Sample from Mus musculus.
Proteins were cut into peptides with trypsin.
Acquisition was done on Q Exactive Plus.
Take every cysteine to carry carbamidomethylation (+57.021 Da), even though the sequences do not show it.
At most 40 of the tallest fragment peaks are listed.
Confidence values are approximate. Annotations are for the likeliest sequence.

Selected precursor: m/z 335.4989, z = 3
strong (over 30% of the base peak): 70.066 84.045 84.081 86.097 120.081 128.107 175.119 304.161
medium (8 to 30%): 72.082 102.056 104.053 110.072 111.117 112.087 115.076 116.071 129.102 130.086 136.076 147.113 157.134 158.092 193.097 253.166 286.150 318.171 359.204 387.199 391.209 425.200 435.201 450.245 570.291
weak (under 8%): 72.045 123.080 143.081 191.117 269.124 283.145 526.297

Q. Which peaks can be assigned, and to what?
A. 84.045 [imm. E-H2O], 86.097 [imm. L/I], 102.056 [imm. E], 104.053 [imm. M], 112.087 [imm. R-NH3], 128.107 [a1], 158.092 [y1-NH3], 175.119 [y1], 286.150 [y2-H2O], 304.161 [y2], 425.200 [y6²⁺], 435.201 [y3], 570.291 [b4]

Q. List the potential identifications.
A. (ac)-LREEMER
Confidence in the match: 85%